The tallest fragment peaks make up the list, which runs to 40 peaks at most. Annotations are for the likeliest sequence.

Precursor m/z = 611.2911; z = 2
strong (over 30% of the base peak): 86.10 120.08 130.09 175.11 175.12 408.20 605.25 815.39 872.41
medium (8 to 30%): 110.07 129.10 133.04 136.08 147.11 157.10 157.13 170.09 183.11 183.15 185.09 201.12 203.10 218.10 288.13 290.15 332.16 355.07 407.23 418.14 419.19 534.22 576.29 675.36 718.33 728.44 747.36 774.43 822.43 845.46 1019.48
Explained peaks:
y1	175.12
y2	290.15
y3	419.19
y4	534.22
y5	605.25
y6	718.33
y7	815.39
y7^2	408.20
y8	872.41
y9	1019.48
b2	203.10
b2-H2O	185.09
b3-H2O	332.16
a2	175.11
Imm-L/I	86.10
Imm-F	120.08
Likeliest peptide: TTFGPLADEDR [99%]
Modifications: none
Elemental formula: C52H80N14O20
Monoisotopic mass: 1220.5673 Da
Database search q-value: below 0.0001
Species: Dicentrarchus labrax
Precursor neutral mass: 1220.568 Da
Order taken from the database: none

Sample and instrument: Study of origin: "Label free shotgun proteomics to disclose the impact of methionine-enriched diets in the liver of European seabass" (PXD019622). Material from Dicentrarchus labrax was analysed. enzyme=trypsin. Acquisition was done on Q Exactive.